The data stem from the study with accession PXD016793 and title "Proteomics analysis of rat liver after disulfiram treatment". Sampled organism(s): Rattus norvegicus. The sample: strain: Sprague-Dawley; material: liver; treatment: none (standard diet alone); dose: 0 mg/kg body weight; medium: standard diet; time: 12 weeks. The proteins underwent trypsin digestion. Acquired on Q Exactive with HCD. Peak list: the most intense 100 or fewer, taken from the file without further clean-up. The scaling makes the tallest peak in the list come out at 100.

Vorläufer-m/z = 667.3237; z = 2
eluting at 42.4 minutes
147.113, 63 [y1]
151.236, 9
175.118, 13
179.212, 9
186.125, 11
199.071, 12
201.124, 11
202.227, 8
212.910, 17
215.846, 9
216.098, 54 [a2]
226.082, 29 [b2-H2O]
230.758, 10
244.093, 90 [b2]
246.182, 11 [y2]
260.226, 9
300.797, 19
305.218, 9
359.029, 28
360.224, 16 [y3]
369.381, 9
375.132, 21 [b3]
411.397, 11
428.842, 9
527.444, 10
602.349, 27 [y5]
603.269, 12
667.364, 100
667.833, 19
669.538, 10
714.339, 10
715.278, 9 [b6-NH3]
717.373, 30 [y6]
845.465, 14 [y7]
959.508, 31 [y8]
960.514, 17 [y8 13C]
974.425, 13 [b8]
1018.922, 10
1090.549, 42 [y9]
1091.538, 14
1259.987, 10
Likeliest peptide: NEMNKDLENVK 99%
Calculated monoisotopic mass: 1332.6344 Da | Error: -1.1 ppm | Explained intensity: 54% | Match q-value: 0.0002 | From protein: Apolipoprotein A-I (Apoa1, P04639) | Location: 107-117 | Protein's organism: Rattus norvegicus | Precursor neutral mass: 1332.633 Da | Order taken from the database: N1-E2, L7-E8